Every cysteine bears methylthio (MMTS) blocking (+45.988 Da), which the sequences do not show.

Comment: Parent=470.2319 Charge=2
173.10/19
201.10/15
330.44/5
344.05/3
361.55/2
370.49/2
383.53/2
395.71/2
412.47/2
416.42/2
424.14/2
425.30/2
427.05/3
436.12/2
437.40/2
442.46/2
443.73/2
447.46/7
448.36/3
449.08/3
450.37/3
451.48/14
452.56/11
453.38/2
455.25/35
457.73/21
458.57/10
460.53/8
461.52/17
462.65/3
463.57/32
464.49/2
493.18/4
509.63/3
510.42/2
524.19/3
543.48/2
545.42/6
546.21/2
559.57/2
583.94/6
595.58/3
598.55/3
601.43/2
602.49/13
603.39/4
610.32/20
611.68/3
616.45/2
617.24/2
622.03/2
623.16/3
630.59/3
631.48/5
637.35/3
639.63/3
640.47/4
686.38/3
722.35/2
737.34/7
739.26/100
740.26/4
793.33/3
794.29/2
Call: SIEYWNK
Match confidence: 95%
Alternative assignments: none
Modified residues: none; Calculated mass: 938.4498 Da; Precursor mass error: -0.6 ppm; Matched intensity: 39%; Cleavages seen: 4 of 6; Protein: VOC domain-containing protein (BEMITA_LOCUS9311, A0A9P0AH41); Residues: 151-157; Species: Bemisia tabaci; Observed mass: 938.449 Da; Residues whose order the peaks leave open: S1-I2, W5-N6
Assigned peaks:
173.10 → a2
201.10 → b2
461.52 → precursor-H2O^2+
493.18 → b4
610.32 → y4
739.26 → y5
740.26 → y5 M+1
793.33 → b6

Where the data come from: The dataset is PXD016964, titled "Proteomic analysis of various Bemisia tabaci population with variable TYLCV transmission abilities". The specimen is from Bemisia tabaci. The sample: material: whole adult insects; medium: cotton seedlings. Digestion enzyme: trypsin. Instrument = LTQ Orbitrap Velos. Fragments were measured at unit resolution, so match them within 0.5 m/z.